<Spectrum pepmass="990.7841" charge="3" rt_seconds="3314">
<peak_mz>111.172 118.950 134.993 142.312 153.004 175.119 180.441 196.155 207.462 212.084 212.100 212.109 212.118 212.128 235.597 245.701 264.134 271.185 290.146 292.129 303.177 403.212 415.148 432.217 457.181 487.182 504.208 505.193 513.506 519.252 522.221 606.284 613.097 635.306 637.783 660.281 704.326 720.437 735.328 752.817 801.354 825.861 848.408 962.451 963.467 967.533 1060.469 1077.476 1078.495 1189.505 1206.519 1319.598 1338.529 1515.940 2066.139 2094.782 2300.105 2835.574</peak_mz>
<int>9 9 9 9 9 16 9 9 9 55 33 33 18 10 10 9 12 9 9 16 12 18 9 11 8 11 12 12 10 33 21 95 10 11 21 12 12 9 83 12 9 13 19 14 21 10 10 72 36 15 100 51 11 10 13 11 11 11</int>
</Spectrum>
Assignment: QYTEISQLDGTDGNQLEDNLESSEQR at M+1 (good, 90%)
Molecular formula: C120H189N35O53; Share of listed intensity explained: 60%; Species: Homo sapiens
Peak identities:
y(1): 175.119
a(2): 264.134
b(2): 292.129
y(2): 303.177
y(3): 432.217
b(4)-18: 504.208
b(4)-17: 505.193
y(4): 519.252
b(4): 522.221
y(5): 606.284
b(5): 635.306
b(6)-18: 704.326
y(6): 735.328
y(14)-17^2: 801.354
y(7): 848.408
y(8): 962.451
b(8): 963.467
y(19)^2: 1060.469
y(9): 1077.476
b(9): 1078.495
y(10)-17: 1189.505
y(10): 1206.519
y(11): 1319.598

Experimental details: The specimen is from Homo sapiens. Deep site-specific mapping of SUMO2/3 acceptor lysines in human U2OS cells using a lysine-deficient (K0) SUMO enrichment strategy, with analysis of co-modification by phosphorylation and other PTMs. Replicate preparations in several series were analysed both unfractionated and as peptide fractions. Sample details: strain: U2OS; material: cells; method: Q Exactive HF; fraction: F1. Enzyme: trypsin. Precursors were fragmented using HCD.